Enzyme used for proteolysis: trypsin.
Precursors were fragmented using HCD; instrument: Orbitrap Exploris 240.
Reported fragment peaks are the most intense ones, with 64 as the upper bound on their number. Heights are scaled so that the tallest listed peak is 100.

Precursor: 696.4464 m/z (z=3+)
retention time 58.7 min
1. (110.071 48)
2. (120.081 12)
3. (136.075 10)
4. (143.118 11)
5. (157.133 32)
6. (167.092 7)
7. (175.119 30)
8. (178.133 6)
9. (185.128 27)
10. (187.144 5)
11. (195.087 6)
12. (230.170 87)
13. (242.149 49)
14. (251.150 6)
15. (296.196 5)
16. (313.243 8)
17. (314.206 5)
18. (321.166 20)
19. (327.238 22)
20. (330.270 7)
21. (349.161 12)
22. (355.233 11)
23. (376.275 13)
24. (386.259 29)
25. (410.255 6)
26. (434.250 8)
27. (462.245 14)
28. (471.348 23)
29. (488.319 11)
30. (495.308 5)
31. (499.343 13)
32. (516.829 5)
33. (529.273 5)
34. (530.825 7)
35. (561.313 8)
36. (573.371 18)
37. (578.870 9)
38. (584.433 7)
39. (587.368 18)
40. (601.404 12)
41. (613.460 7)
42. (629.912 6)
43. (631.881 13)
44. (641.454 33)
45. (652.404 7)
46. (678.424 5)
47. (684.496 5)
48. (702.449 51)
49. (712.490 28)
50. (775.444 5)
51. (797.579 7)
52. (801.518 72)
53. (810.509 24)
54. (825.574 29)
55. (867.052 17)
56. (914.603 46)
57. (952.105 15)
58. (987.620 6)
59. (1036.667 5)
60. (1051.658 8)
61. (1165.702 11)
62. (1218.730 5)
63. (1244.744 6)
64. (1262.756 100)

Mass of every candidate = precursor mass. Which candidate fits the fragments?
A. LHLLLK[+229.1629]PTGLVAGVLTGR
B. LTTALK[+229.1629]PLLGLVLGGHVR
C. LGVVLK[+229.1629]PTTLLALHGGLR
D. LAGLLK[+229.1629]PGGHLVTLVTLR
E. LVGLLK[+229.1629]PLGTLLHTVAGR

Best fit: D
The b and y ion matches total 3 for A, 2 for B, 2 for C, 20 for D and 2 for E.

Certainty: 0.99
Ion assignments: 110.071 immonium H | 157.133 a(2) | 167.092 internal GH-CO | 175.119 y(1) | 185.128 b(2) | 195.087 internal GH | 230.170 cleaved tag | 242.149 b(3) | 251.150 internal HL | 296.196 internal LVT-H2O | 314.206 internal LVT | 327.238 a(4) | 349.161 internal PGGH | 355.233 b(4) | 462.245 internal PGGHL | 471.348 internal LK[+229.1629] | 488.319 y(4) | 561.313 internal PGGHLV | 584.433 internal LLK[+229.1629] | 587.368 b(10)++ | 601.404 y(5) | 631.881 y(12)++ | 641.454 internal GLLK[+229.1629] | 702.449 y(6) | 797.579 a(6) | 801.518 y(7) | 810.509 y(13)++ | 825.574 b(6) | 867.052 y(14)++ | 914.603 y(8) | 952.105 y(16)++ | 987.620 y(17)++ | 1036.667 b(9) | 1051.658 y(9) | 1165.702 y(11) | 1244.744 y(12)-H2O | 1262.756 y(12)